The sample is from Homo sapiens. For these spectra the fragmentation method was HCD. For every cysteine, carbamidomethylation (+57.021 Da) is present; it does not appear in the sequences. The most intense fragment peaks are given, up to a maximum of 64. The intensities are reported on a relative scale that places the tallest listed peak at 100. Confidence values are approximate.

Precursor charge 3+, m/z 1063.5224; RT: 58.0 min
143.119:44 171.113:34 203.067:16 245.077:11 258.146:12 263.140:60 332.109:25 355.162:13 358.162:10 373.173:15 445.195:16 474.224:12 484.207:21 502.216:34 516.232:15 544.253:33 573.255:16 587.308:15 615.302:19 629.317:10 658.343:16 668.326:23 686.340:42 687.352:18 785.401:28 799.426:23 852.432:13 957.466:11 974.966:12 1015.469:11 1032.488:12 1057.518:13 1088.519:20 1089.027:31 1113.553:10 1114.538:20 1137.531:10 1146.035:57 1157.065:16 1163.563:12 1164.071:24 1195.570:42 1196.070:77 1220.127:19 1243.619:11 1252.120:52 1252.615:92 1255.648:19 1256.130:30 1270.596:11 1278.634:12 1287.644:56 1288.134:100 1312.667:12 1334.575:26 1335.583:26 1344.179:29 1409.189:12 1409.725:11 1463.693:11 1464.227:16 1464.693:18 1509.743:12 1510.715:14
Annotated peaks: 143.119 a2, 171.113 b2, 203.067 int(SD), 245.077 int(DE), 258.146 b3, 263.140 y2, 332.109 int(SDE), 355.162 b4-H2O, 358.162 int(DEL), 373.173 b4, 445.195 int(LSDE), 474.224 a5, 484.207 b5-H2O, 502.216 b5, 544.253 y5, 587.308 a6, 615.302 b6, 658.343 a7, 668.326 b7-H2O, 686.340 b7, 785.401 y7, 799.426 b8, 852.432 y15 2+, 1057.518 parent-H2O 3+, 1088.519 y19 2+, 1089.027 y19 2+ isotope, 1137.531 y20-NH3 2+, 1146.035 y20 2+, 1163.563 y21-CH4SO 2+, 1164.071 y21-CH4SO 2+ isotope, 1195.570 y21 2+, 1196.070 y21 2+ isotope, 1252.120 y22 2+, 1252.615 y22 2+ isotope, 1278.634 y23-H2O 2+, 1287.644 y23 2+, 1334.575 y12, 1335.583 y12 isotope, 1344.179 y24 2+, 1463.693 b27 2+, 1509.743 y27 2+
Candidates, best first:
* GLSDELALVDLDEDKLKGETM(+15.99)DLQHGSPF | 99%
Molecular formula: C137H218N34O51S
Theoretical neutral mass: 3187.5231 Da
Mass error: +7.0 ppm
Cleavages seen: 14 of 28
From protein: L-lactate dehydrogenase A-like 6B (LDHAL6B, Q9BYZ2)
Protein positions: 92-120
Taxon: Homo sapiens
Observed mass: 3187.545 Da
Order taken from the database: G1-L2, L11-D14, K15-K17, G18-D22, L23-Q24, H25-S27, P28-F29